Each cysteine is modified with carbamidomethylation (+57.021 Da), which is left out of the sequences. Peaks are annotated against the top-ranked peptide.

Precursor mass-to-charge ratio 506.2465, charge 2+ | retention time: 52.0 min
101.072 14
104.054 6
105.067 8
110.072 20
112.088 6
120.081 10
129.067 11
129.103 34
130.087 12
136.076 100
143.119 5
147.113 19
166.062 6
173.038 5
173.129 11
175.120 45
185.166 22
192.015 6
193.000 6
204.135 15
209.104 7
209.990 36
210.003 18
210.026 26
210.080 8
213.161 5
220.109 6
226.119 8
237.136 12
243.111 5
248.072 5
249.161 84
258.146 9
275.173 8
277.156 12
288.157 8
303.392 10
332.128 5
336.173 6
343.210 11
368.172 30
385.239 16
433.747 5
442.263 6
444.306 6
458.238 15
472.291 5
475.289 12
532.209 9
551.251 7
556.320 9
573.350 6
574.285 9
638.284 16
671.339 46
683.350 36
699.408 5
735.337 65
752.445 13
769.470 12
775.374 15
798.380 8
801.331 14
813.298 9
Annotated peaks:
104.054 immonium M
129.103 y_1-18
130.087 y_1-17
136.076 immonium Y
147.113 y_1
204.135 y_2
249.161 a_2
277.156 b_2
332.128 int PSM(+15.99)
336.173 y_7-64(2+)
368.172 y_7(2+)
532.209 int PSM(+15.99)AE
551.251 y_5
574.285 y_6-64
638.284 y_6
671.339 y_7-64
735.337 y_7
Top hit: YLPSM(+15.99)AEGK (prob. 98%)
Modified residues: oxidation on M5
Molecular formula: C44H70N10O15S
Precursor error: +4.1 ppm
Backbone bonds with an ion: 5 of 8
Organism: Drosophila melanogaster
Measured neutral mass: 1010.478 Da
Residues the ladder does not order: Y1-L2, M5-E7

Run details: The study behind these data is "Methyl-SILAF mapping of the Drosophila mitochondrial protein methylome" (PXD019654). The sample is from Drosophila melanogaster. enzyme=trypsin. Fragmentation was done with HCD.